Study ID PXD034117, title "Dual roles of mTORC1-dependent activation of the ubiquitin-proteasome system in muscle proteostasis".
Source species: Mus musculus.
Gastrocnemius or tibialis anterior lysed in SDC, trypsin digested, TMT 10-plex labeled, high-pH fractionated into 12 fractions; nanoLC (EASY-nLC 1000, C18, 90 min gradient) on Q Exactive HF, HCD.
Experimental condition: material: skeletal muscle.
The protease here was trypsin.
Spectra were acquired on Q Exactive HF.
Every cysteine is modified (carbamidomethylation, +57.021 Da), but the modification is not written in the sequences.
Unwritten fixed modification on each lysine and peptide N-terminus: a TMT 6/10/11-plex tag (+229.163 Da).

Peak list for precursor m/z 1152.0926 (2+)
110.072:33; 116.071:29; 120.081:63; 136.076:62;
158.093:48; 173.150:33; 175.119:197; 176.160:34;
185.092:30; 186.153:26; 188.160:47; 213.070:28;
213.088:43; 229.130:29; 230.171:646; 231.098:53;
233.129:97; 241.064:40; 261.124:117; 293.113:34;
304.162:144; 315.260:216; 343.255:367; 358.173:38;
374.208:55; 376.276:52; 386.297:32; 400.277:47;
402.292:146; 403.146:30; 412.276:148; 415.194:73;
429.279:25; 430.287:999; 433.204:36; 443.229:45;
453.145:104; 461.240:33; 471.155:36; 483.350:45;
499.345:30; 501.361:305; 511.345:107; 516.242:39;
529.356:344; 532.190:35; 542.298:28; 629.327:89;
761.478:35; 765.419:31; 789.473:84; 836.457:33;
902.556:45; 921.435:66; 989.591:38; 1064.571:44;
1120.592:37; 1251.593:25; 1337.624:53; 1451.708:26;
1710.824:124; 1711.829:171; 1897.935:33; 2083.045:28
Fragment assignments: 175.119 (y1) | 304.162 (y2) | 433.204 (y3) | 343.255 (b1) | 430.287 (b2) | 529.356 (b3) | 789.473 (b5) | 902.556 (b6) | 989.591 (b7) | 158.093 (y1-NH3) | 415.194 (y3-H2O) | 516.242 (y4-CH4SO) | 629.327 (y5-CH4SO) | 921.435 (y7-CH4SO) | 1337.624 (y11-CH4SO) | 1710.824 (y14-CH4SO) | 412.276 (b2-H2O) | 511.345 (b3-H2O) | 315.260 (a1) | 402.292 (a2) | 501.361 (a3) | 761.478 (a5) | 213.088 (int. TE-H2O) | 231.098 (int. TE) | 233.129 (int. PY-CO) | 261.124 (int. PY) | 293.113 (int. EY) | 374.208 (int. PYL) | 461.240 (int. PYLS) | 136.076 (imm(Y)) | 230.171 (tag ion) | 1711.829 (y14-CH4SO 13C)
ID: LSVPYLSVTEYEIM[Oxidation]EER, probability 0.99
Molecular formula: C100[13C]4H164N21[15N]O34S | Mass error: +4.4 ppm | Share of listed intensity explained: 81% | Cleavages seen: 9 of 16 | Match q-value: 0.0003 | Measured neutral mass: 2302.171 Da | Order not shown by the fragments: P4-Y5, V8-M14